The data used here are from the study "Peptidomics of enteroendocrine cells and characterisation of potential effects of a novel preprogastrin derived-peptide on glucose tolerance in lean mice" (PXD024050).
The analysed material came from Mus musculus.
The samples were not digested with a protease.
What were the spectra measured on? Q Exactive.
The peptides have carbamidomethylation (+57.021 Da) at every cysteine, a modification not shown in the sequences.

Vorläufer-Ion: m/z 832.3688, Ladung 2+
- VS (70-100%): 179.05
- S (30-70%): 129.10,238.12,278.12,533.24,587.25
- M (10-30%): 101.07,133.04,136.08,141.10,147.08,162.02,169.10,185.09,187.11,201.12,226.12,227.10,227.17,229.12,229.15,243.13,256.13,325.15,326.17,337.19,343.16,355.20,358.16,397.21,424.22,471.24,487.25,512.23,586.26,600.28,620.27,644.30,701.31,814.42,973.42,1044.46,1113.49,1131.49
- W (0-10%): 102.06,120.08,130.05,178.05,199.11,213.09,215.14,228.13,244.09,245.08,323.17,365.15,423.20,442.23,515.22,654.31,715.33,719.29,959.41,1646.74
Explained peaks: E immonium (102.06) | C(cam) immonium (133.04) | y1 (179.05) | a2 (199.11) | b2 (227.10) | int. ASP-H2O (238.12) | int. ASP (256.13) | y2 (278.12) | b3 (326.17) | int. SPAS (343.16) | int. PASV (355.20) | y3 (365.15) | b4 (397.21) | b5 (512.23) | y5-H2O (515.22) | y5 (533.24) | y6 (620.27) | b9 (973.42) | b10 (1044.46) | b11-H2O (1113.49) | b11 (1131.49)
Ranked matches:
1. PEVADTCSLASPASVC [0.99]
Calculated mass: 1662.7229 Da | Explained intensity: 43% | Cleavages seen: 10 of 15